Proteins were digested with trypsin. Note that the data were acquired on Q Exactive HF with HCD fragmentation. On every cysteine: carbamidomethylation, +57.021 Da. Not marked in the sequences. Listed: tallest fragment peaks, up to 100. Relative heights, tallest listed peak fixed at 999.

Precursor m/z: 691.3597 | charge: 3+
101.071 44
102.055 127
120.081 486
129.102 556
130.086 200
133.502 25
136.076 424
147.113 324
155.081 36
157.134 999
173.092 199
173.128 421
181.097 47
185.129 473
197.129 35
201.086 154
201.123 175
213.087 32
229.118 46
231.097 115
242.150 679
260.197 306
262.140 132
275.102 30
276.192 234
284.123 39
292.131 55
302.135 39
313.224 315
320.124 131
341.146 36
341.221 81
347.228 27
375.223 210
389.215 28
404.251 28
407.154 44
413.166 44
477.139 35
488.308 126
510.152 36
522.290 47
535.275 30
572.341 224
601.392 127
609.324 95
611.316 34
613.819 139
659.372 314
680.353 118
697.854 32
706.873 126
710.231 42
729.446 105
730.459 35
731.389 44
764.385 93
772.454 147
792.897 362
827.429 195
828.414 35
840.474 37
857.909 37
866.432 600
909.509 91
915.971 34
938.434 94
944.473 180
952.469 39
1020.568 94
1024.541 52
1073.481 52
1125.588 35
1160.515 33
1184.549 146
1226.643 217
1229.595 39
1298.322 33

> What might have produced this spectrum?
* ALGVFGDSVTTDHISPAGSIK (prob. 99%)

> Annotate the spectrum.
imm. F at 120.081, y1-18 at 129.102, y1-17 at 130.086, y1 at 147.113, a2 at 157.134, internal VT-28 at 173.128, b2 at 185.129, internal VT at 201.123, b3 at 242.150, y2 at 260.197, internal DSV-18 at 284.123, internal DSV at 302.135, a4 at 313.224, internal FGD at 320.124, b4 at 341.221, y3 at 347.228, y4 at 404.251, internal FGDS at 407.154, y6 at 572.341, y12^2 at 613.819, y7 at 659.372, y14^2 at 706.873, y15^2 at 764.385, y8 at 772.454, y16^2 at 792.897, y17-17^2 at 857.909, y17^2 at 866.432, y9 at 909.509, y18^2 at 915.971, y19^2 at 944.473, y10 at 1024.541, y11 at 1125.588, y12 at 1226.643

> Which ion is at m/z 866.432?
Identity of m/z 866.432: y17^2 - the last 17 residues (FGDSVTTDHISPAGSIK), charge 2+.

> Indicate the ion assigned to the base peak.
mz=157.134; ion=a2; description=the first 2 residues (AL), charge 1+, minus CO

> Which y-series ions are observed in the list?
y1, y2, y3, y4, y6, y7, y8, y9, y10, y11, y12, y14, y15, y16, y17, y18 and y19.

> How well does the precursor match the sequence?
m/z (calc) = 691.3601; error = -0.6 ppm.